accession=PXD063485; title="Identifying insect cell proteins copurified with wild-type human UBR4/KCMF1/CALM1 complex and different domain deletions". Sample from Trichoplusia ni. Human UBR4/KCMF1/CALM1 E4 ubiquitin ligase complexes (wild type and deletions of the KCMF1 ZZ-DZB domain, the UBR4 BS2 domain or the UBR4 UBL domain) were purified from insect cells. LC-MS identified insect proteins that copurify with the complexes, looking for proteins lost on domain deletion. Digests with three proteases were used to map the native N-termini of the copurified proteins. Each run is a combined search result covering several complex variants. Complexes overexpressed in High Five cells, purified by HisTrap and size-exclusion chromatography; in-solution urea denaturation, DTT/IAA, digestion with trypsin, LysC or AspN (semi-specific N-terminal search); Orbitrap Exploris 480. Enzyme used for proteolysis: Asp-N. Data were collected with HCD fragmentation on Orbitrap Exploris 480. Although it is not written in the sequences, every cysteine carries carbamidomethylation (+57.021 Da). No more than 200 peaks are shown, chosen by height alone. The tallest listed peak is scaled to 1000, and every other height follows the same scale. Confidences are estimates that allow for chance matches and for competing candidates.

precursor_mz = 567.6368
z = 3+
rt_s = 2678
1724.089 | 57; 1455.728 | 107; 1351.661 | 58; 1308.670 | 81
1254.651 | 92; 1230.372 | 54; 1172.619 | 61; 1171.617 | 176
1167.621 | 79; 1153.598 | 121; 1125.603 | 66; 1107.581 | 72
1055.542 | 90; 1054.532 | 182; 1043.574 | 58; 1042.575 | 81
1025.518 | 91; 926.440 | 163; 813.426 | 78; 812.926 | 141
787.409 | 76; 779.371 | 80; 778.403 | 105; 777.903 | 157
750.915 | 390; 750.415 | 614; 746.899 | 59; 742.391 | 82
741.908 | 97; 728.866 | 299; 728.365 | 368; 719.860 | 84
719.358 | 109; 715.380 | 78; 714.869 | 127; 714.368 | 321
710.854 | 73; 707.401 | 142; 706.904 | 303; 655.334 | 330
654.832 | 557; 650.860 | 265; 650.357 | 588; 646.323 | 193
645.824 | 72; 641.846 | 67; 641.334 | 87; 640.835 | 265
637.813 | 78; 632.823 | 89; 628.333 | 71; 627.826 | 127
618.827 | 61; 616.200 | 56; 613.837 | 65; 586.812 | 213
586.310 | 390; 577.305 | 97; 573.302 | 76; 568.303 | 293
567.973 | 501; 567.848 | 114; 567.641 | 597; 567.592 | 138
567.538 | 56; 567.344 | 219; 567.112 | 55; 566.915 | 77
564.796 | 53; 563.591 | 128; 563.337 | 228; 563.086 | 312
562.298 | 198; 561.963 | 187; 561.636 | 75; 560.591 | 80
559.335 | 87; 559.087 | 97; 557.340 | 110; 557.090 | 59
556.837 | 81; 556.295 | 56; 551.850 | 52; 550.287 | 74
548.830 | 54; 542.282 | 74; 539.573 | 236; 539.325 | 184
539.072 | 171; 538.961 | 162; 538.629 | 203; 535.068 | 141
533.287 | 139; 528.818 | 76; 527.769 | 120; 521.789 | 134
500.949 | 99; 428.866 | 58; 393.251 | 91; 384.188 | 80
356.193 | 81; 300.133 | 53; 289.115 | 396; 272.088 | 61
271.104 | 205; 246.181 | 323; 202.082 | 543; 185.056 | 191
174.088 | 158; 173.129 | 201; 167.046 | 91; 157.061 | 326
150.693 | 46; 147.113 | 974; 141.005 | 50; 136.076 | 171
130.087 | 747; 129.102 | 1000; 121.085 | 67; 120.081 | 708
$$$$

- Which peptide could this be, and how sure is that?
  - SNSLKETARGTYFVK (confidence 99%)

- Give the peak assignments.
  {"120.081": "imm F", "121.085": "imm F 13C", "129.102": "y(1)-H2O+", "130.087": "y(1)-NH3+", "136.076": "imm Y", "147.113": "y(1)+", "174.088": "a(2)+", "185.056": "b(2)-NH3+", "202.082": "b(2)+", "246.181": "y(2)+", "271.104": "b(3)-H2O+", "272.088": "b(3)-NH3+", "289.115": "b(3)+", "384.188": "b(4)-H2O+", "393.251": "y(3)+", "521.789": "y(9)++", "538.629": "y(14)+++", "538.961": "y(14)+++ 13C", "561.636": "p-H2O+++", "561.963": "p-NH3+++", "562.298": "p-NH3+++ 13C", "567.641": "p+++", "567.973": "p+++ 13C", "568.303": "p+++ 13C2", "573.302": "b(11)++", "577.305": "y(10)-H2O++", "586.310": "y(10)++", "586.812": "y(10)++ 13C", "645.824": "b(12)-H2O++", "646.323": "b(12)-NH3++", "650.357": "y(11)++", "650.860": "y(11)++ 13C", "654.832": "b(12)++", "655.334": "b(12)++ 13C", "706.904": "y(12)++", "707.401": "y(12)++ 13C", "719.358": "b(13)-H2O++", "719.860": "b(13)-H2O++ 13C", "728.365": "b(13)++", "728.866": "b(13)++ 13C", "741.908": "y(13)-NH3++", "750.415": "y(13)++", "750.915": "y(13)++ 13C", "777.903": "b(14)++", "778.403": "b(14)++ 13C", "1042.575": "y(9)+", "1043.574": "y(9)+ 13C", "1153.598": "y(10)-H2O+", "1171.617": "y(10)+", "1172.619": "y(10)+ 13C", "1308.670": "b(12)+", "1455.728": "b(13)+"}